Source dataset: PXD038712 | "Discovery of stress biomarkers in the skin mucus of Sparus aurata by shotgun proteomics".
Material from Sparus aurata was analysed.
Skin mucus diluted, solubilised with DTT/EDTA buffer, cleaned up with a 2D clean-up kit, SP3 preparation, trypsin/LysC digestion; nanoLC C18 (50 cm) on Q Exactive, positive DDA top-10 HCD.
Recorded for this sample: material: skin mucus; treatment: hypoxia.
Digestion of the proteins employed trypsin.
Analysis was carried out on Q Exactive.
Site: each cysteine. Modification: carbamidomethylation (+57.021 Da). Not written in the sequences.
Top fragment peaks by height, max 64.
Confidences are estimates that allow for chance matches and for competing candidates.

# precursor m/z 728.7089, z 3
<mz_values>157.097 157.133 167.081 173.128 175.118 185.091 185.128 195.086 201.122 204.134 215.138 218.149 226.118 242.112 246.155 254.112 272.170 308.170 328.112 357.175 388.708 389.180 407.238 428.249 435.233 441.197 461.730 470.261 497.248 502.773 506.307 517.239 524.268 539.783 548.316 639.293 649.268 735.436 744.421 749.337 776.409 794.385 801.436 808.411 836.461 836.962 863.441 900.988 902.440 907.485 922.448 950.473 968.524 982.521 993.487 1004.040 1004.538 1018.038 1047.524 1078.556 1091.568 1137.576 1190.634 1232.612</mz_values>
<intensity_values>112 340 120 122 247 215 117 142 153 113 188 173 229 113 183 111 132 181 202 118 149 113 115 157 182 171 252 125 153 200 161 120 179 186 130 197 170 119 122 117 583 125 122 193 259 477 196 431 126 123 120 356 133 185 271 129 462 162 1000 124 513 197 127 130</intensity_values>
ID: ALKDPPLESDAPSSPMIYPR
Certainty: good
Mods: none | Formula: C97H154N24O31S | Backbone bonds with an ion: 11 of 19 | Source protein: MHC class II alpha antigen (Spau-DAA, Q4U1C3) | Position in protein: 99-118 | Neutral mass: 2183.105 Da
Annotated peaks:
m/z 157.133: a2
m/z 175.118: y1
m/z 185.128: b2
m/z 272.170: y2
m/z 388.708: y6^2
m/z 428.249: b4
m/z 435.233: y3
m/z 524.268: y9^2
m/z 548.316: y4
m/z 639.293: internal PPLESD
m/z 735.436: b7
m/z 776.409: y6
m/z 863.441: y7
m/z 950.473: y8
m/z 1047.524: y9
m/z 1137.576: b11